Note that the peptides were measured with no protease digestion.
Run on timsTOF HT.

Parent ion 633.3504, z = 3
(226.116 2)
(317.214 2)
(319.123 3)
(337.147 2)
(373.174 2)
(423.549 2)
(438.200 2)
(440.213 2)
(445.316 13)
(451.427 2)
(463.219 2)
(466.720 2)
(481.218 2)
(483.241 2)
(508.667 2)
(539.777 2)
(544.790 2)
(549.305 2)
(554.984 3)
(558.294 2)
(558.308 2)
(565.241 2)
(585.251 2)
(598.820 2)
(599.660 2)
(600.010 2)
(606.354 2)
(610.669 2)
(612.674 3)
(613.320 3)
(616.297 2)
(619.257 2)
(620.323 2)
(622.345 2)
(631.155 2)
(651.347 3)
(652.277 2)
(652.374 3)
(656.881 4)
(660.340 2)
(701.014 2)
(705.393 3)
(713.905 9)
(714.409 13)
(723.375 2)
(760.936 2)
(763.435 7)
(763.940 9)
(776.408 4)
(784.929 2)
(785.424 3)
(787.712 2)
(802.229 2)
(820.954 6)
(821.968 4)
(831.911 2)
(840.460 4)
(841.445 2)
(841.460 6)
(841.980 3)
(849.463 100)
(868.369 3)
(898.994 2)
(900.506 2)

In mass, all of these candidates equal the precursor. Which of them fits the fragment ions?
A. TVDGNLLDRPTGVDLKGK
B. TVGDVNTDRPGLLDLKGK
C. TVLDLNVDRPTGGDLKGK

Final answer: B, TVGDVNTDRPGLLDLKGK. How many b and y ions does each candidate match? 6 for A, 10 for B and 3 for C.

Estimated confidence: 99%
Identified fragments: 445.316 -> y4+, 606.354 -> y11++, 656.881 -> y12++, 713.905 -> y13++, 763.435 -> y14++, 820.954 -> y15++, 849.463 -> y16++, 898.994 -> y17++, 373.174 -> b4+, 613.320 -> b12++, 705.393 -> y13-NH3++, 840.460 -> y16-H2O++, 714.409 -> y13++ 13C, 763.940 -> y14++ 13C